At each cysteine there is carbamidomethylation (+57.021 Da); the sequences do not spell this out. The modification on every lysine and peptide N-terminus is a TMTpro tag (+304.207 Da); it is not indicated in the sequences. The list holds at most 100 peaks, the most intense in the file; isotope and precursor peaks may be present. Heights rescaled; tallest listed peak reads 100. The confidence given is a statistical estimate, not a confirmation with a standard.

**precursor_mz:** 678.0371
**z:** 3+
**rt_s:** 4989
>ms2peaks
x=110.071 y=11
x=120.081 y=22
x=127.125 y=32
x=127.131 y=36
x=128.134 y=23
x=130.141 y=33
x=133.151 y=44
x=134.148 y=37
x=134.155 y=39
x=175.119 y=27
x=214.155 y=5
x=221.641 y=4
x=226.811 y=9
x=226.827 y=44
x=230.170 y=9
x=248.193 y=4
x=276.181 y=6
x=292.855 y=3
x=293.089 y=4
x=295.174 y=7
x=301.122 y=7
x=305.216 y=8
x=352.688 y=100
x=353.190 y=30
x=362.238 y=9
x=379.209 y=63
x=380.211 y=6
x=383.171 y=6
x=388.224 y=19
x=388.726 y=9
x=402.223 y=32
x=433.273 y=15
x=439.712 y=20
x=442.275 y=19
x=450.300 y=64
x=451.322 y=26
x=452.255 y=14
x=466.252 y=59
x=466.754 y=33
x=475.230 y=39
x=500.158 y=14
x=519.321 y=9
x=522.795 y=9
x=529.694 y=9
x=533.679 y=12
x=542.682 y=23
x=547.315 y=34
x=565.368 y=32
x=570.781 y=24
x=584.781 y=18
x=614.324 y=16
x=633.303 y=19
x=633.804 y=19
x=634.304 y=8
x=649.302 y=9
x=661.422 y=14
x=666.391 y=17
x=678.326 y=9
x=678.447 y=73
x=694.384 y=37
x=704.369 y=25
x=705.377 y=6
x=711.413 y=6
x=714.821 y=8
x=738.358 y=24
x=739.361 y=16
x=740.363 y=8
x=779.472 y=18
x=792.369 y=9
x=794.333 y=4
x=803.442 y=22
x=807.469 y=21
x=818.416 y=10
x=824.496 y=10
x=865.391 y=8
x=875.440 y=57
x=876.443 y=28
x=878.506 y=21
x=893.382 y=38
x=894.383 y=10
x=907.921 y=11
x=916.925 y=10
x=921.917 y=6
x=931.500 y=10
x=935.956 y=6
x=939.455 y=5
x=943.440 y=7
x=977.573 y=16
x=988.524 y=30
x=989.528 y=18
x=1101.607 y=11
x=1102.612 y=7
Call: HFDVQLLGGMVLNER, probability 99%
Mods: only the fixed ones
Calculated mass: 2031.0896 Da
Error: -0.1 ppm
Intensity explained: 44%
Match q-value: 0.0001
Residues the ladder does not order: G9-E14
Peak identities: 352.688 (b3++), 466.252 (b5++), 875.440 (y8), 133.151 (tag reporter), 134.155 (tag reporter), 134.148 (tag reporter), 127.131 (tag reporter), 466.754 (b5++ iso1), 130.141 (tag reporter), 402.223 (b4++), 127.125 (tag reporter), 353.190 (b3++ iso1), 988.524 (y9), 876.443 (y8 iso1), 175.119 (y1), 704.369 (b3), 128.134 (tag reporter), 120.081 (imm(F)), 803.442 (b4), 442.275 (b1), 989.528 (y9 iso1), 110.071 (imm(H)), 1101.607 (y10), 818.416 (y7), 931.500 (b5), 522.795 (b6++), 305.216 (intact tag), 1102.612 (y10 iso1), 295.174 (b2++), 705.377 (b3 iso1), 221.641 (b1++)

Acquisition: The protein sample was treated with trypsin for digestion. Instrument for these spectra: Orbitrap Fusion Lumos.